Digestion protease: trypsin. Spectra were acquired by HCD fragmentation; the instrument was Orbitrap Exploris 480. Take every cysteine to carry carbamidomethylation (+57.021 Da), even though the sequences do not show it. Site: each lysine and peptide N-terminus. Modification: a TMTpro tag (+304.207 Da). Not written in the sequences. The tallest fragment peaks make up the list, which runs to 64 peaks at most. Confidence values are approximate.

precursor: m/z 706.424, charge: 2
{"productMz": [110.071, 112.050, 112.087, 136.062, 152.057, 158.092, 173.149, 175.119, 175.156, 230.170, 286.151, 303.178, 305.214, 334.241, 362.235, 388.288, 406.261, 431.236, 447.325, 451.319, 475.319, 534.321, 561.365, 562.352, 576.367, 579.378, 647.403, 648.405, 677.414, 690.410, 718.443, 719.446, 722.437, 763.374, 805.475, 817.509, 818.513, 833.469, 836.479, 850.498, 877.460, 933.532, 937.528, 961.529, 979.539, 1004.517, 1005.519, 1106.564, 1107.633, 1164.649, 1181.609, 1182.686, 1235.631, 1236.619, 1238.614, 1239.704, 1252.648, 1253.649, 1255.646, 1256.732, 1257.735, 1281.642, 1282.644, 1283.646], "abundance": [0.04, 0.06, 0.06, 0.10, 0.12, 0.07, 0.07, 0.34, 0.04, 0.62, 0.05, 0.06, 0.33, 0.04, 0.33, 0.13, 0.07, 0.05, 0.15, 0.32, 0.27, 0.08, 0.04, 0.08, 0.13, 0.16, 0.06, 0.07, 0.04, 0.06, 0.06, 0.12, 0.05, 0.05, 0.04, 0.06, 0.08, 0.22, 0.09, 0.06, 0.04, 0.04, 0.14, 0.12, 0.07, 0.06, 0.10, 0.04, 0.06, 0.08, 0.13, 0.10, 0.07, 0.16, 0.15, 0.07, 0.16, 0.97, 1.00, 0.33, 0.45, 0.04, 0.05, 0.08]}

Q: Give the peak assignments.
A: [(305.214, "whole tag"), (362.235, "b1"), (451.319, "y1"), (475.319, "b2"), (833.469, "b5"), (579.378, "y2"), (447.325, "a2"), (937.528, "y5"), (576.367, "b3"), (961.529, "b6"), (836.479, "y4"), (562.352, "y2-NH3"), (690.410, "y3-NH3"), (561.365, "y2-H2O"), (805.475, "a5"), (933.532, "a6"), (334.241, "a1")]

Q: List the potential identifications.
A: GITEQQK
Estimated probability: 95%
Alternatives: n/a

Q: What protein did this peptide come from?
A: X-ray repair cross-complementing protein 5 (XRCC5, P13010), residues 196 to 202.

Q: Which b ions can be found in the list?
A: b1, b2, b3, b5 and b6.